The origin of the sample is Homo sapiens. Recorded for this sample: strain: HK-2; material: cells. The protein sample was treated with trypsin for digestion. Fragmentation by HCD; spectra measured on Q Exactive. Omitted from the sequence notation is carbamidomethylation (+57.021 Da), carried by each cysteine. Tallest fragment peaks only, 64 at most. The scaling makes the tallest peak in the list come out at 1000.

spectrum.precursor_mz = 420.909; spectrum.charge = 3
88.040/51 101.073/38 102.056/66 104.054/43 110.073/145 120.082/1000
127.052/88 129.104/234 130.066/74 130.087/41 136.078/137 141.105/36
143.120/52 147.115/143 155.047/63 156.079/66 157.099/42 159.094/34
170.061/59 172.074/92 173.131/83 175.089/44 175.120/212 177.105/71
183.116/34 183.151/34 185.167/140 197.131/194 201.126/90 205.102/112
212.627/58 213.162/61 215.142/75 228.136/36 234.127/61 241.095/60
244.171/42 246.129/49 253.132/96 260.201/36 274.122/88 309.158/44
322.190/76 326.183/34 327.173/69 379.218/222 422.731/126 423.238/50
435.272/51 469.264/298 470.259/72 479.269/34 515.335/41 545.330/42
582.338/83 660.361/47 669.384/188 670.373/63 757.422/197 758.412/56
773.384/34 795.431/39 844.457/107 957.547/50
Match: FGVLSPDELKR (confidence 0.99)
Modified residues: none | Elemental formula: C57H93N15O17 | Monoisotopic mass: 1259.6874 Da | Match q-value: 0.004 | Species: Homo sapiens | Precursor neutral mass: 1259.705 Da | Cleavage: one end was not made by the enzyme
Assigned peaks: 88.040 [imm D]; 102.056 [imm E]; 120.082 [imm F]; 175.120 [y_1]; 177.105 [a_2]; 379.218 [y_6^2]; 422.731 [y_7^2]; 470.259 [y_8-H2O^2]; 479.269 [y_8^2]; 660.361 [y_5]; 757.422 [y_6]; 844.457 [y_7]; 957.547 [y_8]